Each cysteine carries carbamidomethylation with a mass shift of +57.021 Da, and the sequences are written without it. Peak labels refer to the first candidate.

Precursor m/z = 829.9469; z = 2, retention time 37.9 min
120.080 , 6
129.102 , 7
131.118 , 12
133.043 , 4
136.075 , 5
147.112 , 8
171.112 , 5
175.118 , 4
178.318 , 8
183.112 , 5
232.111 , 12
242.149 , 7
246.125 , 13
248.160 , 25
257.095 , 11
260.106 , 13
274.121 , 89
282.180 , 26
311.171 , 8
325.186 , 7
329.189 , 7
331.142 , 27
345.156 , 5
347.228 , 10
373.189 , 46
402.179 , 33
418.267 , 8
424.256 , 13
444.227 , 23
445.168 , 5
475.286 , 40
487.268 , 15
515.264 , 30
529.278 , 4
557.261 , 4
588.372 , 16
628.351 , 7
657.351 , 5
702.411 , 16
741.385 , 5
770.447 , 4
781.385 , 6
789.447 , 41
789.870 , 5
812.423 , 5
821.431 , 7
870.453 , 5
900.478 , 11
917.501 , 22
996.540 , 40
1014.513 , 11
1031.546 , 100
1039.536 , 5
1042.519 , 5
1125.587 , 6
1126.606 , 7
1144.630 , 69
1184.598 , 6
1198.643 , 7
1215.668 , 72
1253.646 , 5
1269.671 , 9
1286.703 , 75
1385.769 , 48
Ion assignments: 147.112 is y1, 248.160 is y2, 347.228 is y3, 418.267 is y4, 475.286 is y5, 588.372 is y6, 702.411 is y7, 789.447 is y8, 917.501 is y9, 1031.546 is y10, 1144.630 is y11, 1215.668 is y12, 1286.703 is y13, 1385.769 is y14, 274.121 is b2, 373.189 is b3, 444.227 is b4, 515.264 is b5, 628.351 is b6, 870.453 is b8, 1184.598 is b11, 129.102 is y1-H2O, 900.478 is y9-NH3, 1014.513 is y10-NH3, 1126.606 is y11-H2O, 1198.643 is y12-NH3, 1269.671 is y13-NH3, 246.125 is a2, 487.268 is a5, 821.431 is p-NH3 2+, 171.112 is internal VA, 232.111 is internal CV-CO, 242.149 is internal VAA, 260.106 is internal CV, 331.142 is internal CVA, 402.179 is internal CVAA, 133.043 is imm C(cam)
Putative IDs: {"ICVAALNQSNIGAVTK": "99%"}
Mods: only the fixed ones
Explained intensity: 81%
Backbone bonds with an ion: 14 of 15
Order taken from the database: I1-C2

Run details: Cleaved with trypsin. Mass spectrometer: LTQ Orbitrap Elite. Fragmentation method: HCD.